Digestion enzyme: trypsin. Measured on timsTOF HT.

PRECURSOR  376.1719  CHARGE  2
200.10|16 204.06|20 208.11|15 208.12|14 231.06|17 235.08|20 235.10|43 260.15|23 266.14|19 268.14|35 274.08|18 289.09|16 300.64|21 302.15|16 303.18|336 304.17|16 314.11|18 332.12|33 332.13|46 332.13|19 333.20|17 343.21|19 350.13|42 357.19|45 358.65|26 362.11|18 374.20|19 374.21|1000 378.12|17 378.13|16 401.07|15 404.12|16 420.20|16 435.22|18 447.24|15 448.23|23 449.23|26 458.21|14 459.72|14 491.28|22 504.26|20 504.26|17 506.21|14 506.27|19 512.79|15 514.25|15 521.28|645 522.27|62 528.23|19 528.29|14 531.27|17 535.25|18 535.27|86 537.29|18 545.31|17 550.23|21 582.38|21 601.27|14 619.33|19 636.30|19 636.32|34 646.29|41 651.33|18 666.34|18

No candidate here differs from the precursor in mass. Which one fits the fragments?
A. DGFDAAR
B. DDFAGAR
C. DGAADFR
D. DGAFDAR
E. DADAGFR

Choice B (DDFAGAR).

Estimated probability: 95%
Peak labels: 231.06 = b2, 303.18 = y3, 350.13 = a3, 357.19 = y4-NH3, 374.21 = y4, 378.13 = b3, 504.26 = y5-NH3, 521.28 = y5, 636.30 = y6